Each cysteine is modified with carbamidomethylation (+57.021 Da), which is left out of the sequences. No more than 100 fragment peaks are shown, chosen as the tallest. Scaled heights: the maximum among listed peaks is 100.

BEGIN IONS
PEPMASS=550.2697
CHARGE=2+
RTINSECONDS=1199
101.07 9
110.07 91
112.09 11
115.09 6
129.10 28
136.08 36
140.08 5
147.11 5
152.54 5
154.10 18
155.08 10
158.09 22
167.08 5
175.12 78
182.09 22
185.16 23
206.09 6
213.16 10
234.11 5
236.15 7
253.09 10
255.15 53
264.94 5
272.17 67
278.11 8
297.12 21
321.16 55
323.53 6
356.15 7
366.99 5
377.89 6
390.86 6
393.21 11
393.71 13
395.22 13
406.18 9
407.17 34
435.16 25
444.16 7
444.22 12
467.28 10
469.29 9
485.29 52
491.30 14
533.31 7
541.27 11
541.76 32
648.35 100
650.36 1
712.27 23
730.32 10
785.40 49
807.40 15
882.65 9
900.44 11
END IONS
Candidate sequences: {"QADHYNVPR": 0.99}
Chemical formula: C47H70N16O15 | Error: +3.8 ppm | Share of listed intensity explained: 63% | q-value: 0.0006 | Protein match: Elongation factor G (fusA, A0AA87NUB7) | Measured neutral mass: 1098.525 Da | Order taken from the database: Q1-A2, N6-V7
Interpreted peaks:
* 101.07 = a1
* 110.07 = imm(H)
* 112.09 = imm(R-NH3)
* 136.08 = imm(Y)
* 158.09 = y1-NH3
* 175.12 = y1
* 182.09 = b2-H2O
* 253.09 = int. DH
* 255.15 = y2-NH3
* 272.17 = y2
* 278.11 = int. YN
* 297.12 = b3-H2O
* 356.15 = b6-H2O^2
* 393.21 = y6^2
* 435.16 = b4-NH3
* 467.28 = y4-H2O
* 485.29 = y4
* 541.27 = p-H2O^2
* 541.76 = p-NH3^2
* 648.35 = y5
* 712.27 = b6-NH3
* 900.44 = y7

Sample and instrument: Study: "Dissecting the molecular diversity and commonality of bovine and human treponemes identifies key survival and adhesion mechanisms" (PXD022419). Experimental condition: material: cell pellet. Proteins were digested with trypsin. Measured on Q Exactive.